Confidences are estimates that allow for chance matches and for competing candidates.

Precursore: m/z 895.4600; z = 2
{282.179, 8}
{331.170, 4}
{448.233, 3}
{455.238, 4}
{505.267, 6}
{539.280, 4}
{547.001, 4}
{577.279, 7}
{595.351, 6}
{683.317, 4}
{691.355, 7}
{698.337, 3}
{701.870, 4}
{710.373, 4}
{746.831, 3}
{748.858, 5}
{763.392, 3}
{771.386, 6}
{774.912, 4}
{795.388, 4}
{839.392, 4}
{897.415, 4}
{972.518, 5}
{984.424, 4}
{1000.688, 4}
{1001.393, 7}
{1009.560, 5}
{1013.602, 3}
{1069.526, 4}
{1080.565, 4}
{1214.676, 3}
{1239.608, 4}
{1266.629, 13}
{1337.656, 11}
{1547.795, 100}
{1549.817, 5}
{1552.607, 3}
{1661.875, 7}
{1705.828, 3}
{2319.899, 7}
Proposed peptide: ELPLAADALTFAEVSKD
Confidence in the match: firm, 99%
Next best: nothing close
Elemental formula: C80H128N18O28
Calculated mass: 1788.9145 Da
Precursor error: -5.1 ppm
Intensity explained: 58%
Cleavages seen: 9 of 16
Source protein: Plakophilin-3 (PKP3, Q9Y446)
Termini: one end was not made by the enzyme
Stretches of unproven order: E1-L2, P3-L4, L9-T10, F11-A12, V14-D17
Peak annotations:
1547.795  y_15
1266.629  y_12
1337.656  y_13
282.179  internal PLA
577.279  y_5
595.351  b_6
505.267  y_9++
1080.565  y_10
710.373  b_7
795.388  y_7
539.280  internal PLAADA
763.392  b_8-H2O
448.233  y_4

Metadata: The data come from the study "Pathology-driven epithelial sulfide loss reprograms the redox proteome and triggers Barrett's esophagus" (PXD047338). Biological source: Homo sapiens. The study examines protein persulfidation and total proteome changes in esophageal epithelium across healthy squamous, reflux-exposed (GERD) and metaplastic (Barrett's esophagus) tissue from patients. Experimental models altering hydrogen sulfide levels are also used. Sample details: material: esophageal biopsy. Digest: trypsin. Data were collected on timsTOF Pro 2.